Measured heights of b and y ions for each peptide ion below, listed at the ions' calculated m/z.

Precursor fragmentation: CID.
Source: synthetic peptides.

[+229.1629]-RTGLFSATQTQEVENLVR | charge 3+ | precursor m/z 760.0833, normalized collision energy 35
244.163	1	b2^2
272.674	1	b3^2
274.187	5	y2
315.682	5	y5^2
329.216	3	b4^2
386.271	2	b1
387.271	7	y3
402.750	6	b5^2
429.738	1	y7^2
446.266	15	b6^2
481.785	18	b7^2
487.319	2	b2
493.767	2	y8^2
501.314	46	y4
532.309	29	b8^2
544.340	8	b3
596.338	100	b9^2
608.320	3	y10^2
630.357	54	y5
646.862	40	b10^2
657.424	7	b4
658.844	6	y11^2
694.362	4	y12^2
710.891	84	b11^2
729.425	77	y6
775.412	89	b12^2
804.493	11	b5
811.413	8	y14^2
824.946	42	b13^2
858.468	73	y7
867.955	3	y15^2
889.468	57	b14^2
891.525	9	b6
896.465	2	y16^2
946.989	57	y17^2
962.562	23	b7
986.527	54	y8
1003.031	43	b16^2
1052.565	42	b17^2
1063.610	27	b8
1087.574	72	y9
1191.668	14	b9
1215.633	14	y10
1292.716	5	b10
1316.680	7	y11
1387.718	3	y12
1420.775	2	b11
1474.750	2	y13

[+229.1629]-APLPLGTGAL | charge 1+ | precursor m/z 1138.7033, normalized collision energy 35
398.260	7	b2
418.230	3	y5
511.344	68	b3
531.314	1	y6
608.397	4	b4
628.366	91	y7
721.481	46	b5
741.451	4	y8
778.502	24	b6
838.503	100	y9
879.550	39	b7
936.572	28	b8
1007.609	72	b9

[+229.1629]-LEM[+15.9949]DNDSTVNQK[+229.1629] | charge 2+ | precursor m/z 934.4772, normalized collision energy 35
376.276	18	y1
472.297	18	b2
504.334	9	y2
618.377	18	y3
619.332	9	b3
717.446	9	y4
734.359	36	b4
848.402	9	b5
905.525	100	y6
963.429	45	b6
1134.595	64	y8
1250.577	9	b9
1396.658	9	y10

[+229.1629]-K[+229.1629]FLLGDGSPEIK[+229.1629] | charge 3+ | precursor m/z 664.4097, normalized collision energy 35
294.218	1	b1^2
358.231	10	y4^2
367.752	4	b2^2
376.276	9	y1
424.294	15	b3^2
480.836	14	b4^2
487.771	1	y7^2
489.360	13	y2
509.347	5	b5^2
566.860	100	b6^2
587.428	2	b1
595.371	8	b7^2
618.402	5	y3
629.366	5	y10^2
638.887	44	b8^2
715.455	41	y4
751.935	11	b10^2
802.487	3	y5
808.477	6	b11^2
847.581	2	b3
859.509	29	y6
960.665	2	b4
974.536	2	y7
1017.686	1	b5
1031.557	6	y8
1144.641	3	y9
1276.767	4	b8

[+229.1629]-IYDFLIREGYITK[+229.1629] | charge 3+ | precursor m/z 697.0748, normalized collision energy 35
343.254	6	b1
376.276	6	y1
377.239	1	y4^2
477.323	12	y2
506.318	3	b2
548.322	3	y7^2
575.845	7	b7^2
590.407	8	y3
604.864	2	y8^2
621.345	44	b3
640.366	3	b8^2
661.406	3	y9^2
668.877	4	b9^2
734.940	100	y10^2
750.408	5	b10^2
753.471	3	y4
768.413	6	b4
792.453	6	y11^2
806.950	2	b11^2
810.492	9	y5
857.474	3	b12^2
873.985	25	y12^2
881.497	9	b5
939.535	7	y6
994.581	4	b6